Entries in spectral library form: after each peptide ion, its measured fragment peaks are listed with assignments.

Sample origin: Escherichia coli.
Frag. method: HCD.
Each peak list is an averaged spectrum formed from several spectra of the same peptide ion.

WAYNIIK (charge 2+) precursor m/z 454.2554
72.081	132	?
84.081	109	imm K-NH3
86.097	667	imm L/I
87.056	70	imm N
120.081	132	?
124.485	89	?
124.492	68	?
124.502	76	?
124.514	164	?
124.525	76	?
124.533	134	?
124.544	61	?
129.102	179	y1-H2O
130.065	278	?
130.086	187	y1-NH3
132.081	350	?
136.076	57	imm Y
147.113	318	y1
158.096	141	?
159.092	999	imm W
170.060	922	?
185.107	61	?
213.102	98	?
215.139	67	?
228.134	64	internal NI
230.129	163	a2
241.097	146	?
258.123	74	b2
260.197	205	y2
278.113	183	internal YN
301.783	146	?
349.150	253	internal AYN
373.280	65	y3
391.197	131	internal YNI
434.239	70	?
462.234	138	internal AYNI
487.324	74	y4
518.203	101	b4-NH3
650.388	88	y5
721.423	75	y6
Assignment confidence: confident

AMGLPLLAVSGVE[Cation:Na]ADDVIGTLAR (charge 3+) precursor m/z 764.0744
101.071	47	?
106.613	49	?
106.669	42	?
110.072	60	?
120.081	90	?
127.087	340	?
129.102	89	?
130.087	40	?
143.118	138	?
147.113	87	?
157.134	62	internal LA-CO
158.093	62	y1-NH3
173.129	57	?
175.090	291	a2
175.119	251	y1
183.150	155	?
185.130	57	internal LA
185.165	42	?
187.145	46	?
189.070	47	internal MG
203.085	303	b2
229.119	46	?
260.107	575	b3
274.188	65	?
345.196	138	?
395.266	66	internal PLLA
517.311	142	y5
630.395	105	y6
729.462	120	y7
762.392	51	y15(2+)
797.909	123	y16(2+)
844.490	105	y8
854.450	137	y17(2+)
910.992	71	y18(2+)
950.514	57	y19-H2O(2+)
959.518	999	y9
1030.563	61	y10
1044.572	219	y21(2+)
1074.546	67	?
1190.573	65	?
Assignment confidence: confident

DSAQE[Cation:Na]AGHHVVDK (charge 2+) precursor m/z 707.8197
101.071	154	imm Q
110.071	999	imm H
129.102	193	y1-H2O
130.086	146	y1-NH3
136.062	182	?
147.113	335	y1
175.071	200	a2
175.119	187	?
185.056	211	b2-H2O
201.124	159	?
203.066	204	b2
209.140	117	internal HV-CO
237.135	89	internal HV
256.093	220	b3-H2O
258.109	93	?
262.140	423	y2
277.086	91	?
360.124	91	?
361.209	233	y3
383.190	146	?
455.181	101	?
464.187	508	?
478.185	470	b9(2+)
513.721	186	?
527.718	170	b10(2+)
577.254	89	b11(2+)
634.768	110	b12(2+)
644.271	143	?
644.365	181	?
790.307	234	a8
813.398	96	?
818.304	867	b8
884.433	191	?
927.366	144	a9
955.363	170	b9
995.451	107	?
1013.475	205	y9
1026.436	210	?
1125.509	116	?
1141.541	103	y10
Assignment confidence: confident

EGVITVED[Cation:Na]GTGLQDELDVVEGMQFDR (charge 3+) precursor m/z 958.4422
120.081	236	imm F
129.102	175	?
136.076	123	?
147.113	148	?
169.061	206	b2-H2O
173.128	174	internal TV-CO
175.119	999	y1
185.165	150	internal VI-CO
187.072	948	b2
187.144	120	internal IT-CO
197.129	198	internal IT-H2O
201.124	192	internal TV
213.160	139	internal VI
215.139	191	internal IT
240.135	273	?
258.145	199	a3
268.129	155	b3-H2O
286.140	850	b3
353.219	160	?
369.176	148	?
464.250	169	?
482.261	173	b5-H2O
565.273	113	y4
753.334	605	y6
882.377	466	y7
937.411	128	?
981.445	470	y8
1015.957	524	?
1038.436	153	?
1073.473	207	y19(2+)
1080.511	442	?
1137.993	251	y20(2+)
1187.526	185	y21(2+)
1195.530	350	?
1238.049	319	y22(2+)
1295.104	163	?
1295.579	133	?
1308.632	140	y11
1395.592	173	?
1437.672	175	y12
Assignment confidence: confident